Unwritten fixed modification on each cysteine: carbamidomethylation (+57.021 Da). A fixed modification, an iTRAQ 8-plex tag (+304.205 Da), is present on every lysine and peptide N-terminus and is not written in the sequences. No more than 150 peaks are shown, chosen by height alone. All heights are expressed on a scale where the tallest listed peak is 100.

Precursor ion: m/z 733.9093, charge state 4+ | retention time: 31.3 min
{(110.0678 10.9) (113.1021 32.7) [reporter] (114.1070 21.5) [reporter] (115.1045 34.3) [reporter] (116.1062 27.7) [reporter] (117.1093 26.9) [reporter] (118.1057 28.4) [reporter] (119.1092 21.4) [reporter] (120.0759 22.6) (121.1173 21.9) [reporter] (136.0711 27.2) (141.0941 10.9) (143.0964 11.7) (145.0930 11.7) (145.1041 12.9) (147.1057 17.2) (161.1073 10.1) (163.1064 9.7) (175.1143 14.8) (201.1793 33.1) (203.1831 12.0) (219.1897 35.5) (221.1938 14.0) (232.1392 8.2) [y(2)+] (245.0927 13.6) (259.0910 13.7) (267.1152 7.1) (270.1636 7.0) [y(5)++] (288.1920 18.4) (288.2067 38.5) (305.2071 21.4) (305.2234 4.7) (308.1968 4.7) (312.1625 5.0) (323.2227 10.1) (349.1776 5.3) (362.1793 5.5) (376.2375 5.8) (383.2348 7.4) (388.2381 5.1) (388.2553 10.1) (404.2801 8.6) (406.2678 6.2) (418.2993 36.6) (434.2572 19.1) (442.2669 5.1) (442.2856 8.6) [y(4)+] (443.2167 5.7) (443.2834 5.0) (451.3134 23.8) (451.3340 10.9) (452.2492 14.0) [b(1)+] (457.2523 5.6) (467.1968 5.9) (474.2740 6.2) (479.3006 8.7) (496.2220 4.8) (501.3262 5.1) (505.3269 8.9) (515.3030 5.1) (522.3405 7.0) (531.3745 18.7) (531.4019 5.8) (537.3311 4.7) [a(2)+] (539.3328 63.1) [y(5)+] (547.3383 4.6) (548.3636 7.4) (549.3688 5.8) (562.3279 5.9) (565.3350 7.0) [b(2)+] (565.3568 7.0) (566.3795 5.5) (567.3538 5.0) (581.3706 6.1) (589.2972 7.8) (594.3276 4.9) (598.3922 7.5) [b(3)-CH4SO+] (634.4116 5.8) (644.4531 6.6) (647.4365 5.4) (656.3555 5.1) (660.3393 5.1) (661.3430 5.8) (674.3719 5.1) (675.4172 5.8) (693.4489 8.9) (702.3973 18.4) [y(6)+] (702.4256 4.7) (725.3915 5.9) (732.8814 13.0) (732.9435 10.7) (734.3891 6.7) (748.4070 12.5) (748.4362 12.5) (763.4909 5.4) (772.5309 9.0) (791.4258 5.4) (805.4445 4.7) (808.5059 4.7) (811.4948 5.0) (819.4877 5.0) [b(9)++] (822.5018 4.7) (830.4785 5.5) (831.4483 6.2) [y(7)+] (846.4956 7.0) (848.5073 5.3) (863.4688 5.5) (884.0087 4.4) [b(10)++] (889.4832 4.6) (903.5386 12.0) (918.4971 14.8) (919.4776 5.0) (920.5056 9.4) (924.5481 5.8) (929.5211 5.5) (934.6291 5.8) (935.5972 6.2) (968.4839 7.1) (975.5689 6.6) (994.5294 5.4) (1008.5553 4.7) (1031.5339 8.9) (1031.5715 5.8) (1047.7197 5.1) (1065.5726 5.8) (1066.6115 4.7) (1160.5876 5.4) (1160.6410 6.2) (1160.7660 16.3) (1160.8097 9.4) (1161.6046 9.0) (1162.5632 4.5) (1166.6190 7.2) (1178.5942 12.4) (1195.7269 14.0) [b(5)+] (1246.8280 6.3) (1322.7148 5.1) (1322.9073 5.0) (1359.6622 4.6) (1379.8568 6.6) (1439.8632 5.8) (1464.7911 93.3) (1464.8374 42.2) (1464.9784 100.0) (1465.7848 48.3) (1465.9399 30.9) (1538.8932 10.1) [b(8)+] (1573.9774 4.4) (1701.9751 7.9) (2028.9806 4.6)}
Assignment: M(ox)IPTKPM(ox)VVETFSEYPPLGR
ID confidence: 90%
Molecular formula: C119[13C]14H214N30[15N]2O37S2 | Error: +13.0 ppm | Backbone bonds with an ion: 11 of 19 | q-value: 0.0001 | Measured neutral mass: 2931.608 Da

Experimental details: The sample was sourced from Arachis hypogaea. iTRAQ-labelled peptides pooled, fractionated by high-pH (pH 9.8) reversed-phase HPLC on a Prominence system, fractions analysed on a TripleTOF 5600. Conditions of this sample: run type: fraction series; material: shell; extract: high-pH reversed-phase peptide fraction; itraq channels: mixed treatment conditions. The proteins underwent trypsin digestion. MS instrument: TripleTOF 5600.